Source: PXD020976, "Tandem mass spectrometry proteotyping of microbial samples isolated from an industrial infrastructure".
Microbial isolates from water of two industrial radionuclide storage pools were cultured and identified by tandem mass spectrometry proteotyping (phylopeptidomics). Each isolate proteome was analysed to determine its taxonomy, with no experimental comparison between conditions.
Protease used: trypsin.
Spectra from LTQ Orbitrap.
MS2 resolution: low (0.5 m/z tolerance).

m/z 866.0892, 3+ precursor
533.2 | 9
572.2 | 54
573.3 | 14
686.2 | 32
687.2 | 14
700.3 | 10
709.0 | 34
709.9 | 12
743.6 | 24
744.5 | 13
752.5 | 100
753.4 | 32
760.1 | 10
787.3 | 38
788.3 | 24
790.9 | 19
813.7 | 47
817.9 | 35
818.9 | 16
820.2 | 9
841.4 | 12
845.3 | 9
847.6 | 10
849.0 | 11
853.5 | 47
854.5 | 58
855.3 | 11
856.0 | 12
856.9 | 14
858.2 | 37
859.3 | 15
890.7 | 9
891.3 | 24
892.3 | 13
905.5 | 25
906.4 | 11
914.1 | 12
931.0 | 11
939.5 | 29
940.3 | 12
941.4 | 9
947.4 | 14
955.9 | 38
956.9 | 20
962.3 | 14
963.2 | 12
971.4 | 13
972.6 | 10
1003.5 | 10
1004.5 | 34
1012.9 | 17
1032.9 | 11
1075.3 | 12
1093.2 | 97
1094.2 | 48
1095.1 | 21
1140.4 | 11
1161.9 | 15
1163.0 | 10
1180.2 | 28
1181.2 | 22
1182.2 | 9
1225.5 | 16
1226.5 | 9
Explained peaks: y5 (572.2), y6 +N (686.2), y7 +T (787.3), y8 +A (858.2), y9 +L (971.4), y13(2+) (709.0), y14(2+) +S (752.5), y15(2+) +M (817.9), y16(2+) +A (853.5), y18(2+) +TA (939.5), y19(2+) +W (1032.9), b5 (533.2), b7 +WT (820.2), b8 +A (891.3), b9 +A (962.3), b15(2+) (813.7), b17(2+) +LA (905.5), b18(2+) +T (955.9), b19(2+) +N (1012.9), b23(2+) or y23(2+) (1225.5), y5 isotope (573.3), y6 isotope (687.2), y7 isotope (788.3), y8 isotope (859.3), b8 isotope (892.3), y9 isotope (972.6)
Best hit: FAVSQWTAAMSPSNFLATNPEAQK, probability 0.99
Precursor error: +1.2 ppm | Explained intensity: 50% | Backbone bonds with an ion: 12 of 23 | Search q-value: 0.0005 | Precursor neutral mass: 2595.246 Da